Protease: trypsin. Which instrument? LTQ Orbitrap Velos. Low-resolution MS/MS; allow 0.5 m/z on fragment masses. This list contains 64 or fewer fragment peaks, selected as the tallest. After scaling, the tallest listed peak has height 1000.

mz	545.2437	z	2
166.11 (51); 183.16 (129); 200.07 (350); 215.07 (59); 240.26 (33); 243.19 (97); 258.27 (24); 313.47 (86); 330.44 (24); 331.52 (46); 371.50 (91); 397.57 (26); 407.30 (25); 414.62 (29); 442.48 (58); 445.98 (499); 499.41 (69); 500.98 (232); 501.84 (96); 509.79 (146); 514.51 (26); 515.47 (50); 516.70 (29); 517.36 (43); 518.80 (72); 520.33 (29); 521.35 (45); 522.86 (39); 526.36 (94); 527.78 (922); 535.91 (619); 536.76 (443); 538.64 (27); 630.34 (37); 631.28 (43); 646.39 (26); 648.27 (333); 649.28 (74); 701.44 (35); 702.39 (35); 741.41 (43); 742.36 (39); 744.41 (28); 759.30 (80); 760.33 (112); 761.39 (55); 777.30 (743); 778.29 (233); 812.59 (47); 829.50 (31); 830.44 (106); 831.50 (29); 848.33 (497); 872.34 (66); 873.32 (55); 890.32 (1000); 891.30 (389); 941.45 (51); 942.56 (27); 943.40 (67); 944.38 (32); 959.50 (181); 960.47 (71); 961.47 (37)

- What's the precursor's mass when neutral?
  1088.473 Da, from (m/z − 1.00728) × 2.

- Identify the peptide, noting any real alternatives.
  AQIEC[+45.9877]QSHK
Confidence in the match: firm, 99%

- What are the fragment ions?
  b(2)-NH3+ 183.16
b(2)+ 200.07
y(7)++ 445.98
y(4)+ 499.41
y(8)-H2O++ 500.98
y(8)++ 509.79
parent-H2O++ 535.91
y(5)-H2O+ 630.34
y(5)-NH3+ 631.28
y(5)+ 648.27
y(5)+ M+1 649.28
y(6)-H2O+ 759.30
y(6)-NH3+ 760.33
y(6)-NH3+ M+1 761.39
y(6)+ 777.30
y(6)+ M+1 778.29
y(7)-H2O+ 872.34
y(7)+ 890.32
y(7)+ M+1 891.30
b(8)+ 943.40
b(8)+ M+1 944.38

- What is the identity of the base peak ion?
  m/z 890.32 = y(7)+; the last 7 residues (IECQSHK), charge 1+.